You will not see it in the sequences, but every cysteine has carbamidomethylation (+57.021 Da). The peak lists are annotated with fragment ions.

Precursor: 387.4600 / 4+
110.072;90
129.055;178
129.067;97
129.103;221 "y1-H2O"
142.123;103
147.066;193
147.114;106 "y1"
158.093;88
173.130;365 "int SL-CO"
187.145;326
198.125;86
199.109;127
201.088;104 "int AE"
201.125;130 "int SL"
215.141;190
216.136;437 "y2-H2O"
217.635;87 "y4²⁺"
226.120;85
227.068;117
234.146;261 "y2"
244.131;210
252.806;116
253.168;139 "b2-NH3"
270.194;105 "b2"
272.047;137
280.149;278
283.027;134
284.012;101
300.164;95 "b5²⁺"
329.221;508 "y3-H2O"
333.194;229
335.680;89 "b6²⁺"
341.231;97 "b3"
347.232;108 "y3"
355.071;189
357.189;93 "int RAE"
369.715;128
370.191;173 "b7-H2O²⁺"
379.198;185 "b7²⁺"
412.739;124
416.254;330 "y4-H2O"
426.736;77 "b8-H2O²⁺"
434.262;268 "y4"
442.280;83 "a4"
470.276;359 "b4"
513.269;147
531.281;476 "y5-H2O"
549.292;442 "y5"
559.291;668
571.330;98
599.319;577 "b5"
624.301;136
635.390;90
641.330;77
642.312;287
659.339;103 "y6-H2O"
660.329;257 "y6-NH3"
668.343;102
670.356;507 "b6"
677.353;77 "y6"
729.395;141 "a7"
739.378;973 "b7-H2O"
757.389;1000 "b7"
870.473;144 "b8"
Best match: LRAEEASLQDSLSK
Probability correct: 0.99
Calculated monoisotopic mass: 1545.7999 Da
Precursor mass error: +7.1 ppm
Backbone bonds with an ion: 12 of 13
Neutral mass: 1545.811 Da
Order taken from the database: L1-R2

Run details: The biological source of the sample is Homo sapiens. The protease here was trypsin. Note that fragmentation was by HCD.